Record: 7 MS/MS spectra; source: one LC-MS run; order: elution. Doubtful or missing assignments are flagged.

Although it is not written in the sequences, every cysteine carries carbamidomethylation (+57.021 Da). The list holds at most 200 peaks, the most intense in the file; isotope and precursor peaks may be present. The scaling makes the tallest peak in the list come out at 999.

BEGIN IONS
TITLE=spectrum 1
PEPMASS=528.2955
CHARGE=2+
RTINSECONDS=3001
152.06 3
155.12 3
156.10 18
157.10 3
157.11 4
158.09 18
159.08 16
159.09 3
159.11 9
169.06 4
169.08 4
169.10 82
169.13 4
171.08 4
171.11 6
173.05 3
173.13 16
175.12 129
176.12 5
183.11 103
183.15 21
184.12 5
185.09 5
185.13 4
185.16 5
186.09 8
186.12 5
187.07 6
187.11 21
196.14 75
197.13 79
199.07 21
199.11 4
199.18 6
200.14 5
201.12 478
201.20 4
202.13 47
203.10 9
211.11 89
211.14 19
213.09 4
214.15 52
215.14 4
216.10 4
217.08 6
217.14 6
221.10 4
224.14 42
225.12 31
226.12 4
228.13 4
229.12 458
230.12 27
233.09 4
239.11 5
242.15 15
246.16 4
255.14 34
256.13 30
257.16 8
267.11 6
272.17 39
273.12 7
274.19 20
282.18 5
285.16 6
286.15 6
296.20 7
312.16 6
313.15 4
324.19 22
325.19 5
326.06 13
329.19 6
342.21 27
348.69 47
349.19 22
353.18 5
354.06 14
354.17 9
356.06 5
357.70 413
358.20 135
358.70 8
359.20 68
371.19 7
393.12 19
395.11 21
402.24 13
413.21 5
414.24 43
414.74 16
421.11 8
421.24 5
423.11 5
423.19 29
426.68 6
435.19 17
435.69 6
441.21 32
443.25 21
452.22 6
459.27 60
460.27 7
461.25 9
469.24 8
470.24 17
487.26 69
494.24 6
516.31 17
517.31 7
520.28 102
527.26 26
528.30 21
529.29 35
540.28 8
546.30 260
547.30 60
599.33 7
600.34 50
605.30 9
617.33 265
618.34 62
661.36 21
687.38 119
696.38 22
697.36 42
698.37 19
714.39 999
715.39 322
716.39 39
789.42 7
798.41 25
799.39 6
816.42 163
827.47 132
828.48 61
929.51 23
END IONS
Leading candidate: EVLPASGQVR (99%)
Mods: none | Chemical formula: C45H78N14O15 | Calculated mass: 1054.5771 Da | Explained intensity: 73% | Backbone bonds with an ion: 8 of 9 | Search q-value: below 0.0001 | Precursor neutral mass: 1054.576 Da
Assigned peaks: [(157.11, "y1-H2O"), (158.09, "y1-NH3"), (159.08, "int. AS"), (169.10, "int. PA"), (175.12, "y1"), (176.12, "y1 isotope"), (183.15, "int. LP-CO"), (186.09, "int. GQ"), (200.14, "int. QV-CO"), (201.12, "a2"), (202.13, "a2 isotope"), (211.11, "b2-H2O"), (211.14, "int. LP"), (216.10, "int. ASG"), (228.13, "int. QV"), (229.12, "b2"), (230.12, "b2 isotope"), (256.13, "int. PAS"), (257.16, "y2-NH3"), (273.12, "int. SGQ"), (274.19, "y2"), (282.18, "int. LPA"), (285.16, "int. GQV"), (313.15, "int. PASG"), (324.19, "b3-H2O"), (342.21, "b3"), (348.69, "y7-H2O++"), (349.19, "y7-H2O++ isotope"), (357.70, "y7++"), (358.20, "y7++ isotope"), (358.70, "y7++ 2nd isotope"), (402.24, "y3"), (414.24, "y8++"), (414.74, "y8++ isotope"), (421.24, "b4-H2O"), (441.21, "int. PASGQ"), (459.27, "y4"), (460.27, "y4 isotope"), (540.28, "int. PASGQV"), (546.30, "y5"), (547.30, "y5 isotope"), (599.33, "y6-H2O"), (617.33, "y6"), (618.34, "y6 isotope"), (696.38, "y7-H2O"), (697.36, "y7-NH3"), (698.37, "y7-NH3 isotope"), (714.39, "y7"), (715.39, "y7 isotope"), (716.39, "y7 2nd isotope"), (827.47, "y8"), (828.48, "y8 isotope")]
Probable co-eluting peptide: QLESLQSPR (2+), giving b2 242.15, y2 272.17, y3 359.20, b3 371.19, y4 487.26, y5 600.34, y6 687.38, y7 816.42, y8 929.51

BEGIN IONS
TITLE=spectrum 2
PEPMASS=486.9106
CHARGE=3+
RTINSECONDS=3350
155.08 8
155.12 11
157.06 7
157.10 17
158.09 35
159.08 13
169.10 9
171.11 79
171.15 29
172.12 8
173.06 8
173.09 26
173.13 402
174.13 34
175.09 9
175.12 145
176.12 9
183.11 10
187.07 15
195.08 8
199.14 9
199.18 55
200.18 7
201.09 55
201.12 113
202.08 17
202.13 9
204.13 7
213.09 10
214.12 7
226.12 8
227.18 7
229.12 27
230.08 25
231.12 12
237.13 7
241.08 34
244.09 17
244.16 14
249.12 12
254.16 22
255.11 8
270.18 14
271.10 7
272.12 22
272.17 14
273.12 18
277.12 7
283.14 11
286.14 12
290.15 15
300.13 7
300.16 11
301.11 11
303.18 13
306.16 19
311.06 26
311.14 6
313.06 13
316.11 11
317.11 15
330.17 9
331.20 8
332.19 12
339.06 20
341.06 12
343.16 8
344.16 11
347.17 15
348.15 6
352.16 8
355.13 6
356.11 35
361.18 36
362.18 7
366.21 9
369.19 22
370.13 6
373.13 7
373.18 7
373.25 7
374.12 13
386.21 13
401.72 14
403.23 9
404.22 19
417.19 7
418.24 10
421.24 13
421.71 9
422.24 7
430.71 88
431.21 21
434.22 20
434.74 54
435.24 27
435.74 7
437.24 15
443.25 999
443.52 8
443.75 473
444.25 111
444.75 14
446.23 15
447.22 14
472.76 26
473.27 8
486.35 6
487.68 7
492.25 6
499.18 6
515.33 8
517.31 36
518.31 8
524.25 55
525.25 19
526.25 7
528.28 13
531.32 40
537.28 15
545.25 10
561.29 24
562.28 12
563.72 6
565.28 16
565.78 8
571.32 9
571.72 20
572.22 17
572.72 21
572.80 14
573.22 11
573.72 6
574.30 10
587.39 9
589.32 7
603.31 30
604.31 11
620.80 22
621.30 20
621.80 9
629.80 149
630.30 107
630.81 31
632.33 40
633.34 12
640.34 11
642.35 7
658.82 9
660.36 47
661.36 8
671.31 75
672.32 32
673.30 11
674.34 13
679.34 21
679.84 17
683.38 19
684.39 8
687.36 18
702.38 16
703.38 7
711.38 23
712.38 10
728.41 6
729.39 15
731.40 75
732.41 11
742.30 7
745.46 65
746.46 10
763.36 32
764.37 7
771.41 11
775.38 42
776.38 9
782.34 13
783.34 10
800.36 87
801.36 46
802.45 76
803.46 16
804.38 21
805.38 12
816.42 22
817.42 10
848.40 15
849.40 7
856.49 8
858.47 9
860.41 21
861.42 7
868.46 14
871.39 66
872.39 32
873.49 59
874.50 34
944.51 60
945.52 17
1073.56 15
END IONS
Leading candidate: TVEEDPRDLTGAR (99%)
Mods: none | Chemical formula: C59H99N19O24 | Calculated mass: 1457.7110 Da | Explained intensity: 52% | Backbone bonds with an ion: 9 of 12 | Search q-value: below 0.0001 | Precursor neutral mass: 1457.710 Da
Assigned peaks: [(158.09, "y1-NH3"), (159.08, "int. TG"), (173.13, "a2"), (174.13, "a2 isotope"), (175.12, "y1"), (176.12, "y1 isotope"), (183.11, "b2-H2O"), (201.12, "b2"), (202.13, "b2 isotope"), (213.09, "int. DP"), (229.12, "int. VE"), (254.16, "int. PR"), (303.18, "y3"), (330.17, "b3"), (356.11, "int. EED-H2O"), (369.19, "int. DPR"), (374.12, "int. EED"), (386.21, "y4-H2O"), (404.22, "y4"), (434.74, "y8-NH3++"), (435.24, "y8-NH3++ isotope"), (435.74, "y8-NH3++ 2nd isotope"), (443.25, "y8++"), (443.75, "y8++ isotope"), (444.25, "y8++ 2nd isotope"), (444.75, "y8++ 3rd isotope"), (492.25, "y9-NH3++"), (517.31, "y5"), (518.31, "y5 isotope"), (565.28, "y10++"), (565.78, "y10++ isotope"), (620.80, "y11-H2O++"), (621.30, "y11-H2O++ isotope"), (621.80, "y11-H2O++ 2nd isotope"), (629.80, "y11++"), (630.30, "y11++ isotope"), (630.81, "y11++ 2nd isotope"), (632.33, "y6"), (633.34, "y6 isotope"), (640.34, "int. PRDLTG"), (679.34, "y12++"), (679.84, "y12++ isotope"), (771.41, "y7-NH3"), (868.46, "y8-NH3")]

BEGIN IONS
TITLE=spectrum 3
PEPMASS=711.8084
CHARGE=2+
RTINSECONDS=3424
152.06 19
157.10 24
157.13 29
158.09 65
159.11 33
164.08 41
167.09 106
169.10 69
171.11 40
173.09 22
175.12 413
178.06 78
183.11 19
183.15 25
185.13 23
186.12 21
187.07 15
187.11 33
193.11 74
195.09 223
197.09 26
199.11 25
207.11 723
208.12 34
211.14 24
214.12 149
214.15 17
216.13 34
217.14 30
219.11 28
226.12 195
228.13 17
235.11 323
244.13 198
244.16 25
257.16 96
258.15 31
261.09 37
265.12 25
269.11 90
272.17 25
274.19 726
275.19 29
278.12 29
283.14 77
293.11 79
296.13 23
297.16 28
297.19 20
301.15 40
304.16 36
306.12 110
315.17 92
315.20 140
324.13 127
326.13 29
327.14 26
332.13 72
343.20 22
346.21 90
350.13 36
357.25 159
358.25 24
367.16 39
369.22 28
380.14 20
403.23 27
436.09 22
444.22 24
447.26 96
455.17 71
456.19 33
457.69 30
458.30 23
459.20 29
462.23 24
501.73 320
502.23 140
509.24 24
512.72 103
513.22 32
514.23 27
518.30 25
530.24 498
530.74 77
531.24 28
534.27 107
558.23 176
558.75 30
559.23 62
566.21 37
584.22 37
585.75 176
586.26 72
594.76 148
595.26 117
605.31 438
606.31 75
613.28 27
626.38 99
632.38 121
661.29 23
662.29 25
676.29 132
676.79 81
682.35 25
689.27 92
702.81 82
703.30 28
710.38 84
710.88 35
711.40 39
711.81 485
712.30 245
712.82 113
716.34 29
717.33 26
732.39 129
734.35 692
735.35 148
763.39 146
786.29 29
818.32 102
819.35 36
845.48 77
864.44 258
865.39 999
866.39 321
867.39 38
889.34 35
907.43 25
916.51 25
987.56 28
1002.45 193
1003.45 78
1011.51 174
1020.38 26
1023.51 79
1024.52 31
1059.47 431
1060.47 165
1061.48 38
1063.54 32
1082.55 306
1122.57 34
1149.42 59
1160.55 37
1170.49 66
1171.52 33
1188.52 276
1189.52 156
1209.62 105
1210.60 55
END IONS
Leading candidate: AYEGHMEAMEVR (99%)
Mods: none | Chemical formula: C59H91N17O20S2 | Calculated mass: 1421.6068 Da | Explained intensity: 67% | Backbone bonds with an ion: 11 of 11 | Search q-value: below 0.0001 | Precursor neutral mass: 1421.602 Da
Assigned peaks: [(158.09, "y1-NH3"), (167.09, "int. GH-CO"), (175.12, "y1"), (187.07, "int. EG"), (195.09, "int. GH"), (207.11, "a2"), (208.12, "a2 isotope"), (235.11, "b2"), (257.16, "y2-NH3"), (261.09, "int. ME"), (265.12, "int. YE-CO"), (269.11, "int. HM"), (274.19, "y2"), (275.19, "y2 isotope"), (293.11, "int. YE"), (306.12, "int. EGH-H2O"), (324.13, "int. EGH"), (326.13, "int. GHM"), (332.13, "int. MEA"), (350.13, "int. YEG"), (403.23, "y3"), (455.17, "int. EGHM"), (501.73, "y8++"), (502.23, "y8++ isotope"), (530.24, "y9++"), (530.74, "y9++ isotope"), (531.24, "y9++ 2nd isotope"), (534.27, "y4"), (558.23, "b5"), (559.23, "b5 isotope"), (566.21, "b10-H2O++"), (585.75, "y10-H2O++"), (586.26, "y10-H2O++ isotope"), (594.76, "y10++"), (595.26, "y10++ isotope"), (605.31, "y5"), (606.31, "y5 isotope"), (676.29, "y11++"), (676.79, "y11++ isotope"), (689.27, "b6"), (702.81, "parent-H2O++"), (703.30, "parent-H2O++ isotope"), (711.81, "parent++"), (716.34, "y6-H2O"), (717.33, "y6-NH3"), (734.35, "y6"), (735.35, "y6 isotope"), (818.32, "b7"), (865.39, "y7"), (866.39, "y7 isotope"), (889.34, "b8"), (1002.45, "y8"), (1003.45, "y8 isotope"), (1020.38, "b9"), (1059.47, "y9"), (1060.47, "y9 isotope"), (1061.48, "y9 2nd isotope"), (1149.42, "b10"), (1170.49, "y10-H2O"), (1188.52, "y10"), (1189.52, "y10 isotope")]

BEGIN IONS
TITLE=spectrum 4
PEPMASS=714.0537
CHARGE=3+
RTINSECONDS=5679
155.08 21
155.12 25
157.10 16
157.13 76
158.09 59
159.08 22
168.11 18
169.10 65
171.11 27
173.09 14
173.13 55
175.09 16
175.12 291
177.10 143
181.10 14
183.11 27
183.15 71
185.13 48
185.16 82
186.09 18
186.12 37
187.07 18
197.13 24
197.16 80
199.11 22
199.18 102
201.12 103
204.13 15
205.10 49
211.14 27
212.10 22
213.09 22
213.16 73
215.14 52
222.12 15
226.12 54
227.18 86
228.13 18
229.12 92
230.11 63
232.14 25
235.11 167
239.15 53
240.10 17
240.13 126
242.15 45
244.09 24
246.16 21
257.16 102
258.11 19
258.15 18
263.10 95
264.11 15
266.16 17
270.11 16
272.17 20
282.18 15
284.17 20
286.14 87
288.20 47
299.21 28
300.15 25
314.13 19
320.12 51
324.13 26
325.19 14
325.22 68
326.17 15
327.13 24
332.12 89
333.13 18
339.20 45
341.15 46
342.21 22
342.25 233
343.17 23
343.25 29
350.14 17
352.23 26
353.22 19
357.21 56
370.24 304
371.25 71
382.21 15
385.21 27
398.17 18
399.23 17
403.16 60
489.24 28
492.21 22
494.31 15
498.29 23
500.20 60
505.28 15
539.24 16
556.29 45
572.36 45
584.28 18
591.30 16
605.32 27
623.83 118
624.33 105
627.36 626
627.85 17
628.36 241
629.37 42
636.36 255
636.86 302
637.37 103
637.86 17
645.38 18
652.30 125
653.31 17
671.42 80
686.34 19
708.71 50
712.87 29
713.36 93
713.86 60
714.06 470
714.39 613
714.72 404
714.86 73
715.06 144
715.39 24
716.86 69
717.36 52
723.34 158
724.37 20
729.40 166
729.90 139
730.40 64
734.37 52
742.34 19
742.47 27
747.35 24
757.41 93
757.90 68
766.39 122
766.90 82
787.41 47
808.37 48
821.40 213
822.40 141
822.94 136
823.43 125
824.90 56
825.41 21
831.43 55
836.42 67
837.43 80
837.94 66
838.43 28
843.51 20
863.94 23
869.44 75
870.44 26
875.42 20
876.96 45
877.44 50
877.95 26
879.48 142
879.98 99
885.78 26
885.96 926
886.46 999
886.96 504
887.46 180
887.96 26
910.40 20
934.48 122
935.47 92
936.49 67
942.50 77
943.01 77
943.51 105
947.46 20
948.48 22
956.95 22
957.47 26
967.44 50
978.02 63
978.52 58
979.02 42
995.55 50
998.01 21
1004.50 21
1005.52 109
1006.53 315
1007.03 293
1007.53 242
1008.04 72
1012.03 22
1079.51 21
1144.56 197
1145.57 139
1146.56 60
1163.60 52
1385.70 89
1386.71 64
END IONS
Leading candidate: KGALPTDADFLLRDPAVNAR (90%)
Mods: none | Chemical formula: C94H154N28O29 | Calculated mass: 2139.1437 Da | Explained intensity: 61% | Backbone bonds with an ion: 10 of 19 | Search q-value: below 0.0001 | Precursor neutral mass: 2139.139 Da
Assigned peaks: [(157.13, "int. AL-CO"), (158.09, "y1-NH3"), (159.08, "int. DA-CO"), (168.11, "b2-H2O"), (169.10, "b2-NH3"), (171.11, "int. AV"), (175.12, "y1"), (181.10, "int. PT-H2O"), (183.15, "int. LP-CO"), (185.13, "int. AL"), (186.09, "int. NA"), (186.12, "b2"), (187.07, "int. DA"), (199.11, "int. PT"), (199.18, "int. LL-CO"), (211.14, "int. LP"), (213.09, "int. DP"), (227.18, "int. LL"), (235.11, "int. DF-CO"), (239.15, "b3-H2O"), (240.13, "b3-NH3"), (242.15, "int. GAL"), (246.16, "y2"), (257.16, "b3"), (263.10, "int. DF"), (264.11, "int. DF isotope"), (282.18, "int. ALP"), (314.13, "int. PTD"), (339.20, "int. GALP"), (342.25, "a4"), (343.17, "y3-NH3"), (343.25, "a4 isotope"), (352.23, "b4-H2O"), (353.22, "b4-NH3"), (370.24, "b4"), (371.25, "b4 isotope"), (382.21, "int. PAVN"), (500.20, "int. PTDAD"), (556.29, "b11-H2O++"), (627.36, "y6"), (628.36, "y6 isotope"), (629.37, "y6 2nd isotope"), (636.36, "y11++"), (636.86, "y11++ isotope"), (637.37, "y11++ 2nd isotope"), (714.06, "parent+++"), (714.39, "parent+++ isotope"), (714.72, "parent+++ 2nd isotope"), (715.06, "parent+++ 3rd isotope"), (724.37, "y7-H2O"), (729.40, "y13++"), (757.41, "b14++"), (837.43, "y15++"), (837.94, "y15++ isotope"), (869.44, "b9"), (870.44, "b9 isotope"), (876.96, "y16-H2O++"), (877.44, "y16-NH3++"), (885.96, "y16++"), (886.46, "y16++ isotope"), (886.96, "y16++ 2nd isotope"), (887.46, "y16++ 3rd isotope"), (942.50, "y17++"), (943.01, "y17++ isotope"), (943.51, "y17++ 2nd isotope"), (978.02, "y18++"), (978.52, "y18++ isotope"), (979.02, "y18++ 2nd isotope"), (998.01, "y19-NH3++"), (1006.53, "y19++"), (1007.03, "y19++ isotope"), (1007.53, "y19++ 2nd isotope")]
Probable co-eluting peptide: GHELFYYGPDQLAYQEGR (3+), giving y2 232.14, b3 324.13, y4 489.24, y5 652.30, y6 723.34, b6 747.35, y7 836.42, y9 1079.51

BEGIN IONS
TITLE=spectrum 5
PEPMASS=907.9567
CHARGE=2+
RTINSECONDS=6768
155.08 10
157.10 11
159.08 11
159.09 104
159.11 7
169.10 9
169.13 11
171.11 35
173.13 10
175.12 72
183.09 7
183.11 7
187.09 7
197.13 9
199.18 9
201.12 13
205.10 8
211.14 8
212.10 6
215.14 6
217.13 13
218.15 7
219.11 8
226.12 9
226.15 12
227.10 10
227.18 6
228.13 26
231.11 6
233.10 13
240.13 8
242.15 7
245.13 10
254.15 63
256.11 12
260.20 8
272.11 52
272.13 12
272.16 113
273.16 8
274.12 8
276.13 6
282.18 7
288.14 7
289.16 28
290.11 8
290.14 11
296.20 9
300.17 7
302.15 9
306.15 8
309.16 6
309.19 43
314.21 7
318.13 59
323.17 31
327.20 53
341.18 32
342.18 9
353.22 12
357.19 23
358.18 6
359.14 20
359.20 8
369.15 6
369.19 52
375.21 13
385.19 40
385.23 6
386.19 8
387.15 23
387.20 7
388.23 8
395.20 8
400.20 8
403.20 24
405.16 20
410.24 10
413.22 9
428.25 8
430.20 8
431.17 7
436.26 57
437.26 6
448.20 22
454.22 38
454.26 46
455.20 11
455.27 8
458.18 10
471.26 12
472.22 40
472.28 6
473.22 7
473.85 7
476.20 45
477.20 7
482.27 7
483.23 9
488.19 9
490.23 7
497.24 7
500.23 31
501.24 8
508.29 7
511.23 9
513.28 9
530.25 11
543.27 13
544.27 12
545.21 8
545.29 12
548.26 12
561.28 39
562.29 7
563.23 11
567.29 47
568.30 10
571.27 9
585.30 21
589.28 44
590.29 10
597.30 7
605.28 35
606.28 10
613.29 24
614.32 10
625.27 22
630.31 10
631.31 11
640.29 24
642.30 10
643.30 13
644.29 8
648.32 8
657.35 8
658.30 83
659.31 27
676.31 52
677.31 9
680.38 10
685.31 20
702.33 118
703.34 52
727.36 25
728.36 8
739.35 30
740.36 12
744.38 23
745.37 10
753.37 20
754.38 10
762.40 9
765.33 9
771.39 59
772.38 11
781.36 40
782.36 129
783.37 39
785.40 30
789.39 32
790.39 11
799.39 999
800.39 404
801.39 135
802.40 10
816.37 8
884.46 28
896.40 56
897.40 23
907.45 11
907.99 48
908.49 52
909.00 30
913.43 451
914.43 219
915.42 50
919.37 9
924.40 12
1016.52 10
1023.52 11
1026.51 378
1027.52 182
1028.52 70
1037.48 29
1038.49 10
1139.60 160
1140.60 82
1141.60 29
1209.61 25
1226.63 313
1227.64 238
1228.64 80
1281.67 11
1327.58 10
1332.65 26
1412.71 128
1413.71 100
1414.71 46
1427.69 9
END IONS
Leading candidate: IGTMWSIINPPGCVNR (99%)
Mods: only the fixed ones | Chemical formula: C79H127N23O22S2 | Calculated mass: 1813.8967 Da | Explained intensity: 76% | Backbone bonds with an ion: 14 of 15 | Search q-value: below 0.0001 | Precursor neutral mass: 1813.899 Da
Assigned peaks: [(155.08, "int. PG"), (159.08, "int. GT"), (159.09, "W immonium"), (171.11, "b2"), (173.13, "int. SI-CO"), (175.12, "y1"), (183.11, "int. SI-H2O"), (199.18, "int. II-CO"), (201.12, "int. SI"), (205.10, "int. TM-CO"), (212.10, "int. NP"), (227.18, "int. II"), (228.13, "int. IN"), (233.10, "int. TM"), (254.15, "b3-H2O"), (256.11, "int. WS-H2O"), (272.13, "y2-NH3"), (272.16, "b3"), (273.16, "b3 isotope"), (274.12, "int. WS"), (289.16, "y2"), (296.20, "int. SII-H2O"), (314.21, "int. SII"), (318.13, "int. MW"), (375.21, "a4"), (385.19, "b4-H2O"), (386.19, "b4-H2O isotope"), (387.15, "int. MWS-H2O"), (388.23, "y3"), (403.20, "b4"), (405.16, "int. MWS"), (428.25, "int. SIIN"), (431.17, "int. GCVN"), (476.20, "int. GTMW"), (477.20, "int. GTMW isotope"), (511.23, "int. PPGCV"), (530.25, "y4-H2O"), (548.26, "y4"), (561.28, "a5"), (562.29, "a5 isotope"), (571.27, "b5-H2O"), (589.28, "b5"), (590.29, "b5 isotope"), (605.28, "y5"), (606.28, "y5 isotope"), (625.27, "int. PPGCVN"), (648.32, "a6"), (658.30, "b6-H2O"), (676.31, "b6"), (677.31, "b6 isotope"), (685.31, "y6-NH3"), (702.33, "y6"), (703.34, "y6 isotope"), (771.39, "b7-H2O"), (772.38, "y13++"), (782.36, "y7-NH3"), (783.37, "y7-NH3 isotope"), (789.39, "b7"), (790.39, "b7 isotope"), (799.39, "y7"), (800.39, "y7 isotope"), (801.39, "y7 2nd isotope"), (802.40, "y7 3rd isotope"), (884.46, "b8-H2O"), (896.40, "y8-NH3"), (897.40, "y8-NH3 isotope"), (913.43, "y8"), (914.43, "y8 isotope"), (1016.52, "b9"), (1026.51, "y9"), (1027.52, "y9 isotope"), (1028.52, "y9 2nd isotope"), (1139.60, "y10"), (1140.60, "y10 isotope"), (1141.60, "y10 2nd isotope"), (1209.61, "y11-NH3"), (1226.63, "y11"), (1227.64, "y11 isotope"), (1228.64, "y11 2nd isotope"), (1412.71, "y12"), (1413.71, "y12 isotope"), (1414.71, "y12 2nd isotope")]

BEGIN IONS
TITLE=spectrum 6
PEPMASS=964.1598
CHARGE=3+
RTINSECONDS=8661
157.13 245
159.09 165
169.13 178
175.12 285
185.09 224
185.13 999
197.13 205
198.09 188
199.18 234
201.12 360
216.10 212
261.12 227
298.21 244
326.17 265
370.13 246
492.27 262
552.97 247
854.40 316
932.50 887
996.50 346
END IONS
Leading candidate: ALLPDLGGDLADLVAGTGGTSPYLMGLM(+15.99)R (40%) / ALLPDLGGDLADLVAGTGGTSPYLM(+15.99)GLMR (20%)
The fragments leave the site open.
Precursor neutral mass: 2889.458 Da
Assigned peaks for the leading candidate: [(157.13, "a2"), (175.12, "y1"), (185.13, "b2"), (198.09, "int. GTG-H2O"), (216.10, "int. GTG"), (298.21, "b3"), (326.17, "int. LPD"), (492.27, "y4"), (932.50, "y8-CH4SO"), (996.50, "y8")]

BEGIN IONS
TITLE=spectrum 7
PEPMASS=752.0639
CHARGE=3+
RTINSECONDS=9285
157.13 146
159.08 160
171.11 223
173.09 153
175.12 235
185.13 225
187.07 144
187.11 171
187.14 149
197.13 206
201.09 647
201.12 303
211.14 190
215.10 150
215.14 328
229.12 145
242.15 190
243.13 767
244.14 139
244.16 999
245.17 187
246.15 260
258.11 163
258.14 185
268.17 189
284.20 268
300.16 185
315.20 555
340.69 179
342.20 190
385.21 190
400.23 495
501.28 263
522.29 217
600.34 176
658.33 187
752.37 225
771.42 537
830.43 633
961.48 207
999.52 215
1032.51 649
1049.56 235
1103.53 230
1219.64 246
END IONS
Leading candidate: IEVAGEANGTVTIDLLEDVAPK (90%)
Mods: none | Chemical formula: C98H164N24O36 | Calculated mass: 2253.1740 Da | Explained intensity: 38% | Backbone bonds with an ion: 7 of 21 | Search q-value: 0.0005 | Precursor neutral mass: 2253.170 Da
Assigned peaks: [(215.14, "a2"), (243.13, "b2"), (244.14, "b2 isotope"), (244.16, "y2"), (245.17, "y2 isotope"), (258.11, "int. AGE"), (258.14, "int. GTV"), (268.17, "int. VAP"), (300.16, "int. EVA"), (315.20, "y3"), (342.20, "b3"), (658.33, "y6"), (771.42, "y7"), (999.52, "y9")]

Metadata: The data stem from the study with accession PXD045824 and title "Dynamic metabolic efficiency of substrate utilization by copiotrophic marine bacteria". Species listed for the study: Alteromonas macleodii and Ruegeria pomeroyi DSS-3. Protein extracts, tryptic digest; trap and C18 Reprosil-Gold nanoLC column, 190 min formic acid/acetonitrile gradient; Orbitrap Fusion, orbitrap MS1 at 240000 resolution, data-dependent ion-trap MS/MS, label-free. Experimental condition: strain: DSS-3; material: cells; medium: acetate. Proteins were proteolysed with trypsin. Instrument for these spectra: Orbitrap Fusion.